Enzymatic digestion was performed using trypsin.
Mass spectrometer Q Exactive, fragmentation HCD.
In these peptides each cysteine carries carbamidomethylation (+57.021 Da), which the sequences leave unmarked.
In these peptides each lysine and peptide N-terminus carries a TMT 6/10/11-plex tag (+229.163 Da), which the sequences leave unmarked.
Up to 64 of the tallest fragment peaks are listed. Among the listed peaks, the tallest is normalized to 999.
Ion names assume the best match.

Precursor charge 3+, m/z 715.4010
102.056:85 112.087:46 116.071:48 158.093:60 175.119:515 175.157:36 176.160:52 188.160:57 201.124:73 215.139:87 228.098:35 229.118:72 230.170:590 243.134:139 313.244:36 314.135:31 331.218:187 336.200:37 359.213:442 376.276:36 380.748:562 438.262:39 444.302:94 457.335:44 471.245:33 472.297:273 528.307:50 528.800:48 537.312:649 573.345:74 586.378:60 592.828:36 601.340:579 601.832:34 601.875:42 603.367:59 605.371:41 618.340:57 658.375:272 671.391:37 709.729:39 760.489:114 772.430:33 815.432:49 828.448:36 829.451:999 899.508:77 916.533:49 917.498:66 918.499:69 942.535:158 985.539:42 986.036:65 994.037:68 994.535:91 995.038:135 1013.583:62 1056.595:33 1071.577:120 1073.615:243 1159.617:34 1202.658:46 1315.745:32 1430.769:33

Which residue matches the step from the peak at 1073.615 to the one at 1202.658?
They sit 129.043 apart, and that matches glutamate (E) (residue mass 129.043).

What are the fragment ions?
y1 at 175.119 | y4 at 760.489 | y4^2 at 380.748 | y5^2 at 438.262 | y7 at 1073.615 | y7^2 at 537.312 | y8 at 1202.658 | y8^2 at 601.832 | y9 at 1315.745 | y9^2 at 658.375 | y10 at 1430.769 | y11^2 at 772.430 | b1 at 359.213 | b2 at 472.297 | b3 at 601.340 | b5 at 829.451 | b6 at 942.535 | b7 at 1071.577 | b13^2 at 985.539 | y1-17 at 158.093 | y7-17 at 1056.595 | y7-18^2 at 528.307 | y7-17^2 at 528.800 | y8-18^2 at 592.828 | a1 at 331.218 | a2 at 444.302 | a3 at 573.345 | p-17^3 at 709.729 | internal-ID-28 at 201.124 | internal-IE-28 at 215.139 | internal-ID at 229.118 | internal-IE at 243.134 | internal-PTD at 314.135 | internal-KV at 457.335 | internal-IEID at 471.245 | internal-KVE at 586.378 | internal-PTDK at 671.391 | internal-PTDKVE at 899.508 | Imm-E at 102.056 | Imm-R-17 at 112.087 | cleaved tag at 230.170 | b13^2 M+1 at 986.036

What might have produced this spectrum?
EIEIDIEPTDKVER (99%)

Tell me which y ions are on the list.
y1, y4, y5, y7, y8, y9, y10 and y11.

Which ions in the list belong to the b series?
b1, b2, b3, b5, b6, b7 and b13.